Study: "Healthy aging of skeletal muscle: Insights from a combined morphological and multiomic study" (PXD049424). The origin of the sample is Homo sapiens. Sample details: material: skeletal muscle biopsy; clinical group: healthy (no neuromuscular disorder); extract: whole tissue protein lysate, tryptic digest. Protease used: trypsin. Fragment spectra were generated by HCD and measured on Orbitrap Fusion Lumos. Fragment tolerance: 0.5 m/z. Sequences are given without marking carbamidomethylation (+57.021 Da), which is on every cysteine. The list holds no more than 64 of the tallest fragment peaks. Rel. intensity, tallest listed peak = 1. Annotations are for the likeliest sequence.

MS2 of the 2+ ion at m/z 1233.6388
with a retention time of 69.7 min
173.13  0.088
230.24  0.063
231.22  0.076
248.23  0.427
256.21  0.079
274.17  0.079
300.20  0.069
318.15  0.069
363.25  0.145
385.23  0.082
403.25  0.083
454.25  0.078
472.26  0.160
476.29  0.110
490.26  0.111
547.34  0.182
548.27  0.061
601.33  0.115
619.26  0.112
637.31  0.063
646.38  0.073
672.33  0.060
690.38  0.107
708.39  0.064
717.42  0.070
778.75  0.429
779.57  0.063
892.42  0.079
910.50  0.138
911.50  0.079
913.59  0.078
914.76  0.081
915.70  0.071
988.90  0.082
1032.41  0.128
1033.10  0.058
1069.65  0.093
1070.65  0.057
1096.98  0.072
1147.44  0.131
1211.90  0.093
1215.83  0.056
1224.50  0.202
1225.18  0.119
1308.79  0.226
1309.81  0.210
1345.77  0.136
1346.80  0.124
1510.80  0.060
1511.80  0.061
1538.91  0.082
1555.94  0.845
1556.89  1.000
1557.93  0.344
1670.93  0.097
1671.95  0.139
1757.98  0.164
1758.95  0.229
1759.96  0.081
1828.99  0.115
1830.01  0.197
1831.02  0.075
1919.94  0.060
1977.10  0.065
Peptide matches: unidentified
Precursor neutral mass: 2465.263 Da